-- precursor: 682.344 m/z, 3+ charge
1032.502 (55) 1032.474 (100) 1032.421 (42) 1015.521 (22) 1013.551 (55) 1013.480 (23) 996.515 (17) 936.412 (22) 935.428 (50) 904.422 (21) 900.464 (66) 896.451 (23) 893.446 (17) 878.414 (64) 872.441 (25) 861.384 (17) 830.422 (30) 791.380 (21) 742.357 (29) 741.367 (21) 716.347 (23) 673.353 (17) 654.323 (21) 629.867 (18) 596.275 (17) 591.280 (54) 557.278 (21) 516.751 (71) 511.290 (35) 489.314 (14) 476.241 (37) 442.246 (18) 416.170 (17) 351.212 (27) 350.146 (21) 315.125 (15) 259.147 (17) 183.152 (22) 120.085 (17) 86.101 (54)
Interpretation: TEGKIEELLPGSSIDAETR (highly likely)
Modified residues: none | Bond coverage: 7 of 18 | Precursor neutral mass: 2044.010 Da | Residues the ladder does not order: T1-L8, S13-I14, A16-R19
Peak annotations:
516.751	y10++
900.464	b8
878.414	y8
1032.502	y10
1013.551	b9
591.280	y5
935.428	y9
476.241	y4
511.290	b5-H2O
791.380	y7
996.515	b9-NH3
861.384	y8-NH3

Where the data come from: Sampled organism(s): Homo sapiens. The sample: strain: induced pluripotent stem cell line 606A1, passage 46; material: cell lysate. Digestion of the proteins employed trypsin. The instrument in this experiment was TripleTOF 5600.